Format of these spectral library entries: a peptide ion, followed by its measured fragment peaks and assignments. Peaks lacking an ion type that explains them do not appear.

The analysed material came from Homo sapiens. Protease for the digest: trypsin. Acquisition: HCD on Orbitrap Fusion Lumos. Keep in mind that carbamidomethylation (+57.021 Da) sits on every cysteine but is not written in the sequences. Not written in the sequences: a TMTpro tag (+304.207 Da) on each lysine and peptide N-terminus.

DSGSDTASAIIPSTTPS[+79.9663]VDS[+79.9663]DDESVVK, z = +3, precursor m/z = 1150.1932
185.091	64	internal PS
305.213	55	intact tag
387.186	84	internal PSTT
420.241	183	b1+
451.319	634	y1+
550.388	530	y2+
649.456	139	y3+
651.326	71	b4+
736.488	236	y4+
766.353	388	b5+
821.879	232	y12-H3PO4++
849.389	62	b6-H2O+
865.529	124	y5+
867.400	137	b6+
870.867	51	y12++
938.437	185	b7+
980.557	147	y6+
1007.458	188	b8-H2O+
1014.968	180	y16-H3PO4++
1025.469	223	b8+
1068.511	90	a9+
1078.496	304	b9-H2O+
1095.584	69	y7+
1096.506	840	b9+
1164.605	105	y8-H3PO4+
1181.597	89	a10+
1191.580	58	b10-H2O+
1209.590	999	b10+
1262.585	77	y8+
1279.631	173	y9-H3PO4+
1322.674	706	b11+
1642.752	112	y12-H3PO4+
Confidence: almost certain, 98%